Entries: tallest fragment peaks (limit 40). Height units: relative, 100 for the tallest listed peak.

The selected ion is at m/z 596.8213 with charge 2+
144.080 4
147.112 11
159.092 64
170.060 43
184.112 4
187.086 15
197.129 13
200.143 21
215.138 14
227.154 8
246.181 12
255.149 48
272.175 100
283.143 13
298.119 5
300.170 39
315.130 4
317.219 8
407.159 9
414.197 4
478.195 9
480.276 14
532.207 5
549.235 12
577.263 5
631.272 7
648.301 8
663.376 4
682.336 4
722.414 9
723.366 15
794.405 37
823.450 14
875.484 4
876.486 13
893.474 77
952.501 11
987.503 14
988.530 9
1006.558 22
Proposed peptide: WLVANEYAVK (confidence 0.99)
Molecular formula: C57H85N13O15; Monoisotopic mass: 1191.6288 Da; Precursor mass error: -0.6 ppm; Explained intensity: 58%; Protein match: Fibronectin type-III domain-containing protein (B9G79_01530, A0A1Z3N4D4); Species: Bdellovibrio bacteriovorus; Order not fixed by the main ion series: N5-E6
Fragment annotation:
y1	147.112
imm(W)	159.092
y2	246.181
a2	272.175
b2	300.170
int(ANE)	315.130
y3	317.219
int(NEY)	407.159
int(VANE)	414.197
int(ANEY)	478.195
y4	480.276
y6	723.366
y7	794.405
y8	893.474
y9	1006.558

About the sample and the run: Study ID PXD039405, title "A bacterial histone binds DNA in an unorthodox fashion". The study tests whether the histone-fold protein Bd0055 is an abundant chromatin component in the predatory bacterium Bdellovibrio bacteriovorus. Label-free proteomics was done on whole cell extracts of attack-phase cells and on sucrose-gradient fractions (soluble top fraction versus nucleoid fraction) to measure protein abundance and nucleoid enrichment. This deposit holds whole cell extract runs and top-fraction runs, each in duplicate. Experimental condition: organism: Bdellovibrio bacteriovorus; material: cells; extract: whole cell extract; method: Q Exactive, HCD, 120 min gradient. Digest: trypsin. Peptide fragmentation: HCD.